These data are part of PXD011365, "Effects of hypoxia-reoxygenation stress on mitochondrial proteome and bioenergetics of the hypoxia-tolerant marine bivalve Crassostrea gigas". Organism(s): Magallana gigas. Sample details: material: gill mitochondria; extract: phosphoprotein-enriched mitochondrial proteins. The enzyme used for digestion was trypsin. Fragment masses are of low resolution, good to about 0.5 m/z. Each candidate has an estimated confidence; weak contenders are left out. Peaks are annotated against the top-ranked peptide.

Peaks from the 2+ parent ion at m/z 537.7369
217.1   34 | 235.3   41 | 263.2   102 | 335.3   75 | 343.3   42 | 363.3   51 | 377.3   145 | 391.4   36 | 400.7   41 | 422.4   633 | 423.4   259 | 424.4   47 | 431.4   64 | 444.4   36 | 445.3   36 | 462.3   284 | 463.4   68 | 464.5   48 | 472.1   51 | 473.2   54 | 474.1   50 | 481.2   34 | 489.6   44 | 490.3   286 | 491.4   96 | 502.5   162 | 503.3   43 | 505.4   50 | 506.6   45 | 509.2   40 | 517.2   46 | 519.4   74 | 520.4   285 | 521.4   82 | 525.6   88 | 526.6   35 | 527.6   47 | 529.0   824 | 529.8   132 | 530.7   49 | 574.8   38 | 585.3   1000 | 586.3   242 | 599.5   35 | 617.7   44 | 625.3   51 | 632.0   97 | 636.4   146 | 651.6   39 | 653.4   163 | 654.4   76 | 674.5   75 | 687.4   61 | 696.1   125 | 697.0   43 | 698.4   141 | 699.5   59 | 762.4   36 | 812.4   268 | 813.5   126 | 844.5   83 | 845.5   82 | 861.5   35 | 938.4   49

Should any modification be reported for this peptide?
Yes. To report: carbamidomethylation on C7.

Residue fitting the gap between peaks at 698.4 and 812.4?
The match is asparagine (N): gap 114.0, residue mass 114.0.

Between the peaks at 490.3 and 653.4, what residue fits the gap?
The distance between the peaks is 163.1, which fits the residue mass of tyrosine (Y), 163.1.

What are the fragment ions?
335.3 y2 | 422.4 y3 | 585.3 y4 | 698.4 y5 | 812.4 y6 | 263.2 b2 | 377.3 b3 | 490.3 b4 | 653.4 b5 | 473.2 b4-NH3 | 636.4 b5-NH3 | 235.3 a2 | 462.3 a4 | 529.0 precursor-H2O++ | 491.4 b4 M+1 | 586.3 y4 M+1 | 654.4 b5 M+1 | 699.5 y5 M+1 | 813.5 y6 M+1

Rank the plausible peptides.
FDNLYSC[Carbamidomethyl]R
Confidence: 99%